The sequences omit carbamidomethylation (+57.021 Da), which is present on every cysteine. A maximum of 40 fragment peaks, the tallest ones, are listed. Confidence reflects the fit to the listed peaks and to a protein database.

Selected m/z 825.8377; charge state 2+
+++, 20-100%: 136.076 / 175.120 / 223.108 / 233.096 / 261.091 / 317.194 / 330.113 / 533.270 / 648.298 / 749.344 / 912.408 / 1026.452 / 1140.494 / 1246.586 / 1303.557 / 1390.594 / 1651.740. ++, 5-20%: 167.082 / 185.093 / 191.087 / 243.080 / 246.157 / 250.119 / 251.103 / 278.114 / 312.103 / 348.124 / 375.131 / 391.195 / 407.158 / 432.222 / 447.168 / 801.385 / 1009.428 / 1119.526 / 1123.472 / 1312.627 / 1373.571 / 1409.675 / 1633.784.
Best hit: EMSYNNYTDTDAAR, probability 99%
Modifications: none | Chemical formula: C67H99N19O28S | Intensity explained: 71% | Backbone bonds with an ion: 12 of 13 | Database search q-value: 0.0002 | Organism: Streptomyces rimosus | Precursor neutral mass: 1649.661 Da
Marked peaks: 175.120: y1, 246.157: y2, 317.194: y3, 432.222: y4, 533.270: y5, 648.298: y6, 749.344: y7, 912.408: y8, 1026.452: y9, 1140.494: y10, 1303.557: y11, 1390.594: y12, 261.091: b2, 348.124: b3, 1009.428: y9-NH3, 1123.472: y10-NH3, 1373.571: y12-NH3, 243.080: b2-H2O, 330.113: b3-H2O, 233.096: a2, 223.108: int(SY-CO), 250.119: int(YN-CO), 251.103: int(SY), 278.114: int(YN), 136.076: Y immonium

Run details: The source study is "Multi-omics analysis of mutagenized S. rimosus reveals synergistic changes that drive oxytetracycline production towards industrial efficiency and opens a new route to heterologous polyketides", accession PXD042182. Origin (species): Streptomyces rimosus subsp. rimosus. Sample conditions: material: cells. enzyme=trypsin. The spectra were recorded on Q Exactive HF. Charge deconvolution was applied to those fragments whose charge was readable.